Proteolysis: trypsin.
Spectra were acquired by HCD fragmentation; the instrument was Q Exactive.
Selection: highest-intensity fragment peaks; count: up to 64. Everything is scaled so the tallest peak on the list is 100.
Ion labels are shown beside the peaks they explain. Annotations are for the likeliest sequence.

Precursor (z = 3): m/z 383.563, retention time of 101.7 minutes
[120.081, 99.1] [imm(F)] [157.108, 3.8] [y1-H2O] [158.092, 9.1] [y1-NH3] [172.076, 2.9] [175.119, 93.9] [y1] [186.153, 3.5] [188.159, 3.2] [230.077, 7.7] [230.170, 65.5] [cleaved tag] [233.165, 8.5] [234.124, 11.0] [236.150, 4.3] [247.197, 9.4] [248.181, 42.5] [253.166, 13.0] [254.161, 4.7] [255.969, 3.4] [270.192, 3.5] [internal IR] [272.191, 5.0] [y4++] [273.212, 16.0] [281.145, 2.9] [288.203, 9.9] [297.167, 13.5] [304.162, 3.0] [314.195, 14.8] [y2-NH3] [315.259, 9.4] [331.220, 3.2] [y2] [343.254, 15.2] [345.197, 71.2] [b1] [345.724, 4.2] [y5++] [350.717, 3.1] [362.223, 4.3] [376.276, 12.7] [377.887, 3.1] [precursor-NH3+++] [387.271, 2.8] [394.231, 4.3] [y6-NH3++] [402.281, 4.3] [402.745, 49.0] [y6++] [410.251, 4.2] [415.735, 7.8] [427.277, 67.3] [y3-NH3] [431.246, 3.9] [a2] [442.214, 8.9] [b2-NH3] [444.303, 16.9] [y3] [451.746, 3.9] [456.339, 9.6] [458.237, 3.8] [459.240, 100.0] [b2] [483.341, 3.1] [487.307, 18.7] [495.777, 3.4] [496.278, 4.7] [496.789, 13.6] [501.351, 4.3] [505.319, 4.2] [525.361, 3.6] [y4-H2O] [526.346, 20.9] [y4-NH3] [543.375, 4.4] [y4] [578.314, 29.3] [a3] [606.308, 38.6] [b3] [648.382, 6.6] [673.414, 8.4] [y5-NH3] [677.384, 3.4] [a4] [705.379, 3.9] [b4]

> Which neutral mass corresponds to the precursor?
Evaluating 3 × (m/z − 1.00728) gives 1147.667 Da.

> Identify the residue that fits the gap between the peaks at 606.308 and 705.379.
That is a gap of 99.071, so it matches valine (V) (residue mass 99.068).

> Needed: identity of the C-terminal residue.
R = arginine.

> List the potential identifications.
(+229.16)-N(+0.98)NFVIRR 99%